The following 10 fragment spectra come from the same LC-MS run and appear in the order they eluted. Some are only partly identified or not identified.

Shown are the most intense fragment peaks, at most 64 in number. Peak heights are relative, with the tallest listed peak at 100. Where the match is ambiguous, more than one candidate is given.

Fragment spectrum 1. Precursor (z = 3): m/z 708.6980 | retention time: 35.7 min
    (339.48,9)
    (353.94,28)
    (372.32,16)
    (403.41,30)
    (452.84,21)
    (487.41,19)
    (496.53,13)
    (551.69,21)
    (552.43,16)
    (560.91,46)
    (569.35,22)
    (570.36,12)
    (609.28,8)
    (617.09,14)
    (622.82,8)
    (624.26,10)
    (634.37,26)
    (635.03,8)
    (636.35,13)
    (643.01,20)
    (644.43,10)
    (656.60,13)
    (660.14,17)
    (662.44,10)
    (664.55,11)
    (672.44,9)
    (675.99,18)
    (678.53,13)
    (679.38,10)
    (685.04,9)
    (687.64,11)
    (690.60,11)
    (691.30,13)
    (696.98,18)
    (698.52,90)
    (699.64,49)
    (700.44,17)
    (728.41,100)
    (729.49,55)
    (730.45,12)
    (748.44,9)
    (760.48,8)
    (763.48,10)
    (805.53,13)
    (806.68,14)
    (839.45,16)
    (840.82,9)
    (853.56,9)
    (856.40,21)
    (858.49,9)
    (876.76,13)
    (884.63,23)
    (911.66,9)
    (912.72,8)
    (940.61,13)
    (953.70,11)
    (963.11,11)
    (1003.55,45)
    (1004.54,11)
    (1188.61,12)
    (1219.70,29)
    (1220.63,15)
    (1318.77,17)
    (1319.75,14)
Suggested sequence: RIAPMHVVSEFQPSGDQPK with an M+1 precursor
Confidence: firm
Annotated peaks:
m/z 372.32: y3
m/z 487.41: y4
m/z 728.41: y7
m/z 856.40: y8
m/z 1003.55: y9
m/z 1219.70: y11
m/z 1318.77: y12
m/z 656.60: y18+++
m/z 569.35: b5
m/z 353.94: b6++
m/z 805.53: b7
m/z 403.41: b7++
m/z 452.84: b8++
m/z 496.53: b9++
m/z 560.91: b10++
m/z 634.37: b11++
m/z 698.52: b12++
m/z 876.76: b16++
m/z 940.61: b17++
m/z 839.45: y8-NH3
m/z 729.49: y7 isotope
m/z 1004.54: y9 isotope
m/z 1220.63: y11 isotope
m/z 1319.75: y12 isotope

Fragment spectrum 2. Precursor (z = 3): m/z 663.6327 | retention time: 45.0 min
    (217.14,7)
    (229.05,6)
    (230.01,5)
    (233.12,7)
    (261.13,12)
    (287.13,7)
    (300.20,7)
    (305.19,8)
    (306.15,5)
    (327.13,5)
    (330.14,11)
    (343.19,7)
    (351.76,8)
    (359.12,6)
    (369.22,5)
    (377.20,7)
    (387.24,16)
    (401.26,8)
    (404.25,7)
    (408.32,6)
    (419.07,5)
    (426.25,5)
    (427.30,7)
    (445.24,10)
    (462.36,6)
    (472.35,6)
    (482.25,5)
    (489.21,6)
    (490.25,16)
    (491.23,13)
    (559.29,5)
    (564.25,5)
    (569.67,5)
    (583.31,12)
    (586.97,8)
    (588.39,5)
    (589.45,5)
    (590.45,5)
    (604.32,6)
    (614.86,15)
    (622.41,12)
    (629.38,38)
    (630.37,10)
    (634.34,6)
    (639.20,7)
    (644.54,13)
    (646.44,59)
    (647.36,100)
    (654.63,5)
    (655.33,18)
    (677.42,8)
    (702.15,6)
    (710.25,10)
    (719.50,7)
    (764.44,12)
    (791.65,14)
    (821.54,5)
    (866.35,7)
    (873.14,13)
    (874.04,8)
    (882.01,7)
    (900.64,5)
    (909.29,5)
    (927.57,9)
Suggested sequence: FPYYMN[Deamidated]TYGMHTIHGR
Confidence: fair
Annotated peaks:
m/z 369.22: y3
m/z 482.25: y4
m/z 583.31: y5
m/z 644.54: y11++
m/z 710.25: y12++
m/z 791.65: y13++
m/z 873.14: y14++
m/z 614.86: y15+++
m/z 408.32: b3
m/z 217.14: a2

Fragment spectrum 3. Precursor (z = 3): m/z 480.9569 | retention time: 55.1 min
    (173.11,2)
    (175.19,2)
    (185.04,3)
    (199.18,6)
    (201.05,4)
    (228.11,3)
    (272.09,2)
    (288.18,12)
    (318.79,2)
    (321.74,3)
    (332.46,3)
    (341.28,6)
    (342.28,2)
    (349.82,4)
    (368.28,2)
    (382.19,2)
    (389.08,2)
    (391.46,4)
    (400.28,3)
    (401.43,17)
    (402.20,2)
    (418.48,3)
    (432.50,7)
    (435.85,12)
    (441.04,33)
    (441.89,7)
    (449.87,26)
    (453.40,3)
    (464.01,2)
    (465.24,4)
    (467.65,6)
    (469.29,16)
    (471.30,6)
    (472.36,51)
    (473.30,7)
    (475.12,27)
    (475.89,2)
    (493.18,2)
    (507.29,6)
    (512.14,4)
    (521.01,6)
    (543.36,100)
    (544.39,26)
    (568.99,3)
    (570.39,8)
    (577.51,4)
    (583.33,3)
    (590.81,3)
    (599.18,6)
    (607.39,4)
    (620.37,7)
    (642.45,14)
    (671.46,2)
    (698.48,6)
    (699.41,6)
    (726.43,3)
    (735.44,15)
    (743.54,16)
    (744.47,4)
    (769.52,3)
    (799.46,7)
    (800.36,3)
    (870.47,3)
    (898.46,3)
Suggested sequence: VKNN[Deamidated]LQTVAALLR
Confidence: fair
Alternative assignments: VKN[Deamidated]NLQTVAALLR (speculative); VKNNLQ[Deamidated]TVAALLR (speculative)
Annotated peaks for the leading candidate:
m/z 175.19: y1
m/z 288.18: y2
m/z 401.43: y3
m/z 472.36: y4
m/z 543.36: y5
m/z 642.45: y6
m/z 321.74: y6++
m/z 743.54: y7
m/z 607.39: y11++
m/z 228.11: b2
m/z 570.39: b5
m/z 698.48: b6
m/z 349.82: b6++
m/z 799.46: b7
m/z 400.28: b7++
m/z 898.46: b8
m/z 449.87: b8++
m/z 577.51: b11++
m/z 441.04: b8-H2O++
m/z 475.12: precursor-H2O+++
m/z 473.30: y4 isotope
m/z 544.39: y5 isotope
m/z 744.47: y7 isotope
m/z 800.36: b7 isotope

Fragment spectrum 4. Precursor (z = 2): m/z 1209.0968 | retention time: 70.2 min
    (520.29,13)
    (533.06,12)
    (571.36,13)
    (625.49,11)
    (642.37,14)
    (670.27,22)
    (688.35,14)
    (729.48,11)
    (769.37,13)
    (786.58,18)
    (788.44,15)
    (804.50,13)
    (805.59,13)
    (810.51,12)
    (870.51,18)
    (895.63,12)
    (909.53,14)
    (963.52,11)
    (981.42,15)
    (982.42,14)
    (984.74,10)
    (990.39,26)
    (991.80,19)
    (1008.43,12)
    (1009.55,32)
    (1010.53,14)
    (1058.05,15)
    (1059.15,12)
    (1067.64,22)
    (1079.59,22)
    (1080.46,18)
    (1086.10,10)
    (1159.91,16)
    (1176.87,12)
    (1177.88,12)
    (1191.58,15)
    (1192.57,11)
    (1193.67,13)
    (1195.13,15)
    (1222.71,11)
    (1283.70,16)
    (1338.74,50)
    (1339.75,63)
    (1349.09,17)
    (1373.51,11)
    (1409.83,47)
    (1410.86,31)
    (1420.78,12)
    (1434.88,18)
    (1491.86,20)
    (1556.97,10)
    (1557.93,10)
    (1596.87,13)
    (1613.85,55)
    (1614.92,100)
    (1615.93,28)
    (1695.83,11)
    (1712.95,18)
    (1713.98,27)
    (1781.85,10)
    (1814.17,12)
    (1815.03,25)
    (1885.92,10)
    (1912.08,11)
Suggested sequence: VFGNDATVGFAGSQGNFQLNVFK
Confidence: firm
Annotated peaks:
m/z 895.63: y7
m/z 1009.55: y8
m/z 1338.74: y12
m/z 1409.83: y13
m/z 1556.97: y14
m/z 1613.85: y15
m/z 1712.95: y16
m/z 1086.10: y21++
m/z 1159.91: y22++
m/z 804.50: b8
m/z 1008.43: b10
m/z 1079.59: b11
m/z 1596.87: y15-NH3
m/z 688.35: b7-NH3
m/z 1010.53: y8 isotope
m/z 1080.46: b11 isotope
m/z 1410.86: y13 isotope
m/z 1557.93: y14 isotope

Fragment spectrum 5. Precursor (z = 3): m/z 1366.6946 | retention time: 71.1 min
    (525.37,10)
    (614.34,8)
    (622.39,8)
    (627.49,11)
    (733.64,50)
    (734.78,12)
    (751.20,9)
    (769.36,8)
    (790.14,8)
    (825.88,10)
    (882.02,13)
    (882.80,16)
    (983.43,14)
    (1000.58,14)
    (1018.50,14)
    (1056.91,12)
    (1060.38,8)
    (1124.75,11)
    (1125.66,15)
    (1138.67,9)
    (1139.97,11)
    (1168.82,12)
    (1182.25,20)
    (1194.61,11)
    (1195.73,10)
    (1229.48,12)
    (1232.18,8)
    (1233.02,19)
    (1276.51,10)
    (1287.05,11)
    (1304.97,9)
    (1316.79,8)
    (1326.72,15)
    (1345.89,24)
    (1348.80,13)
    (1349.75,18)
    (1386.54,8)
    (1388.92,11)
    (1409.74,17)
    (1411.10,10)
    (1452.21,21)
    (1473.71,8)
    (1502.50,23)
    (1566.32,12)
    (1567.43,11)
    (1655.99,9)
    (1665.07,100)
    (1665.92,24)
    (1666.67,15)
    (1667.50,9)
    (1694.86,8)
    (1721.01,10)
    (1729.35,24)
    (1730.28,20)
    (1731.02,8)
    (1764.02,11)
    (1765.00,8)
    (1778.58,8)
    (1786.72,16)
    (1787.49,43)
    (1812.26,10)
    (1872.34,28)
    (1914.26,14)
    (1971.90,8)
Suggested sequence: ALGLGIDEPVETYSTSTHLFSDLAIPEDATGRLPGAEPR with an M+2 precursor
Confidence: good
Annotated peaks:
m/z 1124.75: y11
m/z 733.64: y14++
m/z 790.14: y15++
m/z 882.02: y17++
m/z 983.43: y19++
m/z 1056.91: y20++
m/z 1232.18: y23++
m/z 1566.32: y29++
m/z 1729.35: y32++
m/z 1786.72: y33++
m/z 1304.97: y37+++
m/z 525.37: b6
m/z 769.36: b8
m/z 1233.02: b36+++
m/z 622.39: b7-H2O

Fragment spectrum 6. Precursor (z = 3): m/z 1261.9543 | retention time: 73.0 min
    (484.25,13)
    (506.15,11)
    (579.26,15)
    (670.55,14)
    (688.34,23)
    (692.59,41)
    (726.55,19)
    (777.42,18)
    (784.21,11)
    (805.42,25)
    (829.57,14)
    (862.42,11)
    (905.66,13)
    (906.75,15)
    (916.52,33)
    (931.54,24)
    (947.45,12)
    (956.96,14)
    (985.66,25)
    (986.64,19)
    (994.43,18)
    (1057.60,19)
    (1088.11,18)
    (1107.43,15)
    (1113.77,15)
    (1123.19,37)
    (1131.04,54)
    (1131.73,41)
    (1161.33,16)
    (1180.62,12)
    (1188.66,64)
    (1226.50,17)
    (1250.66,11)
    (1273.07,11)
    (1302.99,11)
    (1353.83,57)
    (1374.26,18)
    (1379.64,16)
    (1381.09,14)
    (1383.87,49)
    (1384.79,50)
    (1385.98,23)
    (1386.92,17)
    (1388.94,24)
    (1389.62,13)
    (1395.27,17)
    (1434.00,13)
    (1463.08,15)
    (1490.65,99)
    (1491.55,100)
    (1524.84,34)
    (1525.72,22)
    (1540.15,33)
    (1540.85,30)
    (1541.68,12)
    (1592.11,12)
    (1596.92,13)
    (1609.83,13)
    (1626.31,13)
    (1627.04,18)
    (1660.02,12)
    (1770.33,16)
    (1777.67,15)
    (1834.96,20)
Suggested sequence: VFGNDATVGFAGSQGN[Deamidated]FQLN[Deamidated]VFKPVMAHAC[Carbamidomethyl]LESIR
Confidence: tentative
Alternative assignments: VFGNDATVGFAGSQGN[Deamidated]FQ[Deamidated]LNVFKPVMAHAC[Carbamidomethyl]LESIR (speculative)
Annotated peaks for the leading candidate:
m/z 777.42: y6
m/z 985.66: y8
m/z 1383.87: y12
m/z 692.59: y12++
m/z 1057.60: y18++
m/z 1131.04: y19++
m/z 1188.66: y20++
m/z 1388.94: y25++
m/z 1490.65: y27++
m/z 994.43: y27+++
m/z 1540.15: y28++
m/z 1626.31: y30++
m/z 1123.19: y31+++
m/z 688.34: b7-NH3
m/z 947.45: b19-H2O++
m/z 986.64: y8 isotope
m/z 1384.79: y12 isotope

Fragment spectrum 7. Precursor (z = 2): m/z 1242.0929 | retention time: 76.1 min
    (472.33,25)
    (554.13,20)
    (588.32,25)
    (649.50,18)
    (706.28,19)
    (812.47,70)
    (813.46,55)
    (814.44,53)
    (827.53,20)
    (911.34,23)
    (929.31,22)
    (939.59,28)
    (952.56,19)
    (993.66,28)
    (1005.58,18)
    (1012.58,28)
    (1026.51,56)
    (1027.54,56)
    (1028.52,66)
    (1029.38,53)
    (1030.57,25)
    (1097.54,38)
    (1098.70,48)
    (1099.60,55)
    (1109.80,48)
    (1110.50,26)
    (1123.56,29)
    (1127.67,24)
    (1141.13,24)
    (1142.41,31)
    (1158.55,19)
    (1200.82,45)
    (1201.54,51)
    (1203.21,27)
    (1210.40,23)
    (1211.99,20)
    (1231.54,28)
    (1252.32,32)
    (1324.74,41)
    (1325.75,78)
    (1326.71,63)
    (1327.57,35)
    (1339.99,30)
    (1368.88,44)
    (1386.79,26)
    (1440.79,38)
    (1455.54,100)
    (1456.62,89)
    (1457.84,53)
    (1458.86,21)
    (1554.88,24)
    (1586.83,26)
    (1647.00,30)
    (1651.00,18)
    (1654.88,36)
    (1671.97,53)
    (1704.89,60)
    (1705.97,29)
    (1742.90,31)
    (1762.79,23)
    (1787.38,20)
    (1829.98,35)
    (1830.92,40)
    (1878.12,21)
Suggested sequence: no reliable match

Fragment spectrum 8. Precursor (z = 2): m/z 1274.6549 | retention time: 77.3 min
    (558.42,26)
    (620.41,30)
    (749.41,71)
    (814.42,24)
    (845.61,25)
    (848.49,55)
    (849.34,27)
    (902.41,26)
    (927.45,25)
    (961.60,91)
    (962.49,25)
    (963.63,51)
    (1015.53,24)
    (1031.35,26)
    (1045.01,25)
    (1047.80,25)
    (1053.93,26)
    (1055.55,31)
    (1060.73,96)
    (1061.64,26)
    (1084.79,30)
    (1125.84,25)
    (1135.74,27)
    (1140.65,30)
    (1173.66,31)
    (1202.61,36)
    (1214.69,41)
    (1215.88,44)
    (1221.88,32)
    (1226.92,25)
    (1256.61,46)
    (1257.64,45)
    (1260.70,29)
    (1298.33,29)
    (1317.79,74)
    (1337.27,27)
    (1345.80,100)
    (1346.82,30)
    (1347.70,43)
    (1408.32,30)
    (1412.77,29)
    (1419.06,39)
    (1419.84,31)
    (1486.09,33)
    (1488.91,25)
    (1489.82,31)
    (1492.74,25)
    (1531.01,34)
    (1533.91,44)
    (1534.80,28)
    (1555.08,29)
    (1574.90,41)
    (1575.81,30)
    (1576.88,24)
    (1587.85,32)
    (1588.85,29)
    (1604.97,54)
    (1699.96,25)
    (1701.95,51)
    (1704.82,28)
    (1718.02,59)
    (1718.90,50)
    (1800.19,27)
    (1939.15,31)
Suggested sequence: VAVSGGNFVLADTGSLVIVESEGN[Deamidated]GR
Confidence: good
Annotated peaks:
m/z 620.41: y6
m/z 749.41: y7
m/z 848.49: y8
m/z 961.60: y9
m/z 1060.73: y10
m/z 1173.66: y11
m/z 1260.70: y12
m/z 1317.79: y13
m/z 1533.91: y15
m/z 1604.97: y16
m/z 1718.02: y17
m/z 1488.91: b16
m/z 1800.19: b19
m/z 1699.96: y17-H2O
m/z 814.42: b9-NH3
m/z 1587.85: b17 or y16-NH3
m/z 849.34: y8 isotope
m/z 962.49: y9 isotope
m/z 1061.64: y10 isotope
m/z 1534.80: y15 isotope
m/z 1718.90: y17 isotope

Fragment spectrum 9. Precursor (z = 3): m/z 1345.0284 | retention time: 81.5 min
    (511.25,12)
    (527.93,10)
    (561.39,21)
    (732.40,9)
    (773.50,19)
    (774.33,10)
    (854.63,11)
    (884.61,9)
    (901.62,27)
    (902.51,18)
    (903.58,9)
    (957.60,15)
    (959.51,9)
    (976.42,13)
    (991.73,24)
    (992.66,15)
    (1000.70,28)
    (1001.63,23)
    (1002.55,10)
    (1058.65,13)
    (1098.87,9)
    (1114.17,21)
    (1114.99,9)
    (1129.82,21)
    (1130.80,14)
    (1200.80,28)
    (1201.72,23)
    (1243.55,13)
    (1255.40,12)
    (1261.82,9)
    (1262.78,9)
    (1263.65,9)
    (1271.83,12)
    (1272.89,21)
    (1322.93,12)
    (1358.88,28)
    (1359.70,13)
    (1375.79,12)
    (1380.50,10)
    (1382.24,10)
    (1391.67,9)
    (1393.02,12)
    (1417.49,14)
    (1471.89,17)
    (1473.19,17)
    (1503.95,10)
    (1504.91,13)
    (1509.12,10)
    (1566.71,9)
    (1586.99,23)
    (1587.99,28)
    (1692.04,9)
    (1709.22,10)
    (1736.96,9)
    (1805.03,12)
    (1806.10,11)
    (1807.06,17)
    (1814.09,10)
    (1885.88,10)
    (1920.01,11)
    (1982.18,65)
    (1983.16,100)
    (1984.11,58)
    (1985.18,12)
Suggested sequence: QGDPHDVITDTVIEGMDLLPANIDLSAAEVQLVSEVAR with an M+2 precursor
Confidence: good
Annotated peaks:
m/z 561.39: y5
m/z 773.50: y7
m/z 901.62: y8
m/z 1000.70: y9
m/z 1129.82: y10
m/z 1200.80: y11
m/z 1271.83: y12
m/z 1358.88: y13
m/z 1471.89: y14
m/z 1586.99: y15
m/z 1814.09: y17
m/z 1982.18: y19
m/z 991.73: y19++
m/z 1391.67: b13
m/z 884.61: y8-NH3
m/z 732.40: b7-NH3
m/z 1920.01: b18-NH3 or b37-H2O++
m/z 774.33: y7 isotope
m/z 902.51: y8 isotope
m/z 1130.80: y10 isotope
m/z 1201.72: y11 isotope
m/z 1359.70: y13 isotope
m/z 1587.99: y15 isotope

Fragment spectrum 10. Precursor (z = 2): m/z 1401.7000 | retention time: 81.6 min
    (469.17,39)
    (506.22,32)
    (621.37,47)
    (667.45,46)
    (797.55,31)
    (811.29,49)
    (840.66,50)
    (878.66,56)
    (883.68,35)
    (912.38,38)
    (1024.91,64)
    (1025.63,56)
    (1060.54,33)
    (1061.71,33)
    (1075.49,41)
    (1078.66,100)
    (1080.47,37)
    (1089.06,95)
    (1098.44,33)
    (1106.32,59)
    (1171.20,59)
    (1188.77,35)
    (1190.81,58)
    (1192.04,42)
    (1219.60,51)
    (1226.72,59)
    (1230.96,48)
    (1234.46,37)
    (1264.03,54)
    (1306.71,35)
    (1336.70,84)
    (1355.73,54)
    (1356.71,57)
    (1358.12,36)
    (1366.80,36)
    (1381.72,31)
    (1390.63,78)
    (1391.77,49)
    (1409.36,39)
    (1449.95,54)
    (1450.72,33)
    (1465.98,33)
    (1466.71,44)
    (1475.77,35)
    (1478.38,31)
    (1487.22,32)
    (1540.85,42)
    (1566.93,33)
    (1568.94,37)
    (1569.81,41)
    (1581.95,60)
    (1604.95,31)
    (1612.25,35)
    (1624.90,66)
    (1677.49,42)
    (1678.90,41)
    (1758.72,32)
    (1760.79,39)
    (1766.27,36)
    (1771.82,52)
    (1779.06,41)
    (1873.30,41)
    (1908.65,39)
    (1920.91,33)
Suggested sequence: AQ[Deamidated]ILADLADIVN[Deamidated]DITGVEQSEVTEEK
Confidence: tentative
Alternative assignments: AQ[Deamidated]ILADLADIVNDITGVEQSEVTEEK with an M+1 precursor (speculative)
Annotated peaks for the leading candidate:
m/z 506.22: y4
m/z 1078.66: y9
m/z 1234.46: y11
m/z 1678.90: y15
m/z 1188.77: y22++
m/z 797.55: b8
m/z 912.38: b9
m/z 1025.63: b10
m/z 1568.94: b15
m/z 1569.81: b15 isotope

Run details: The sample was obtained from Cutibacterium granulosum DSM 20700. Proteins were digested with trypsin. The instrument in this experiment was Orbitrap Fusion Lumos; ions were fragmented by CID. Fragments were measured at unit resolution, so match them within 0.5 m/z.